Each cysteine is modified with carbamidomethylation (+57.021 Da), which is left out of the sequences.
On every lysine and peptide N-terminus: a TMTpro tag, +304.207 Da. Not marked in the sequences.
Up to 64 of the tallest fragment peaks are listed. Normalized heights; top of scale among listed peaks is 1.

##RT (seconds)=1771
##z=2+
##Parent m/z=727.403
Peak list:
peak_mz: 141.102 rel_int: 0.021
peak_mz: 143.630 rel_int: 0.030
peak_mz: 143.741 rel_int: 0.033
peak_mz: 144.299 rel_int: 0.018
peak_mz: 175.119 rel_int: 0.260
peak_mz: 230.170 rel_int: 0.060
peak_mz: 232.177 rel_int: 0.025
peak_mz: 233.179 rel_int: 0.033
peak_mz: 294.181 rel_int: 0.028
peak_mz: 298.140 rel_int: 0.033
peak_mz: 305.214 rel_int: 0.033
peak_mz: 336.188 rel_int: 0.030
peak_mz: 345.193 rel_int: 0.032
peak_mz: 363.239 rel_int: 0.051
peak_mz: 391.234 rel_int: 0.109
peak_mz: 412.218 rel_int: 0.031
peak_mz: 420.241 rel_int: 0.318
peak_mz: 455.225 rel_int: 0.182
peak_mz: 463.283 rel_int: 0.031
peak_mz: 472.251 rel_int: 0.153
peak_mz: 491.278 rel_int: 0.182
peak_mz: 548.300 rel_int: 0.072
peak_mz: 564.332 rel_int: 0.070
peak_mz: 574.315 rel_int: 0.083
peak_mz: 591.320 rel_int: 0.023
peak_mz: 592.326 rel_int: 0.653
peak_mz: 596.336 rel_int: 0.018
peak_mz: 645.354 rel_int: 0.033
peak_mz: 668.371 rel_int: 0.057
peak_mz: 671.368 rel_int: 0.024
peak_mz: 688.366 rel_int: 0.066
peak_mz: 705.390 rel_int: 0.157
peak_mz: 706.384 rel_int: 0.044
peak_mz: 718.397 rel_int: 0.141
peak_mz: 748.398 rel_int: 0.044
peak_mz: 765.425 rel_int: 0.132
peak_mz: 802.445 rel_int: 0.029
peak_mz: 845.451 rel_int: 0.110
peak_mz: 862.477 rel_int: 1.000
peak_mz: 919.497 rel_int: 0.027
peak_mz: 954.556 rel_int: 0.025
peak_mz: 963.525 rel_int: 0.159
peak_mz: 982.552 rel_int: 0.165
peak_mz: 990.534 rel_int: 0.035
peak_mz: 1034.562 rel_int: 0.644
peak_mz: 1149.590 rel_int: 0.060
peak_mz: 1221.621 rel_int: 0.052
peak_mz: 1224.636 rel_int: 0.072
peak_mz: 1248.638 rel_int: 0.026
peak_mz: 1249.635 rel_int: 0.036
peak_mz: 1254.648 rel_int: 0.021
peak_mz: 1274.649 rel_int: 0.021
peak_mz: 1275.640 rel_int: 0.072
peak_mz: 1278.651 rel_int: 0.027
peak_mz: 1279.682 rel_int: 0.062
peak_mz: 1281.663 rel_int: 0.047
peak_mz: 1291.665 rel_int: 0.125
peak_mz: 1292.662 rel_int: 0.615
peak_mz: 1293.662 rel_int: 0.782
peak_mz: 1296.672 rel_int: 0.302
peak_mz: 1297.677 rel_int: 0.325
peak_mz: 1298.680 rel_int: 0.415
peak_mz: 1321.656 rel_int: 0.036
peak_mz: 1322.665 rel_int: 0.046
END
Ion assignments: {"175.119": "y1 +R", "472.251": "y4 +PAE", "668.371": "y6 +PV", "765.425": "y7 +P", "862.477": "y8 +P", "963.525": "y9 +T", "1034.562": "y10 +A", "420.241": "b1 +D", "491.278": "b2 +A", "592.326": "b3 +T", "982.552": "b7", "1279.682": "b10 +PAE", "455.225": "y4-NH3", "748.398": "y7-NH3", "845.451": "y8-NH3", "574.315": "b3-H2O", "671.368": "b4-H2O", "463.283": "a2", "564.332": "a3", "954.556": "a7", "718.397": "precursor-H2O^2+", "294.181": "int PPV", "298.140": "int PAE", "391.234": "int PPPV", "305.214": "intact tag"}
Best candidate: DATPPPVPAER
Confidence: 99%
Lower-ranked matches: none in contention
Modified residues: only the fixed ones; Calculated mass: 1452.7897 Da; Matched intensity: 54%; Bonds covered: 7 of 10; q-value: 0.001; From protein: DmX-like protein 2 (Dmxl2, Q8BPN8); Neutral mass: 1452.791 Da; Order not fixed by the main ion series: P6-V7, P8-E10

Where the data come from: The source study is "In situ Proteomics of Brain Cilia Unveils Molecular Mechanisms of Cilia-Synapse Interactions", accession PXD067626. The sample comes from Mus musculus. Sample details: extract: streptavidin-enriched biotinylated proteins; fraction: fraction 2. The protein sample was treated with trypsin for digestion. MS/MS fragmentation: HCD.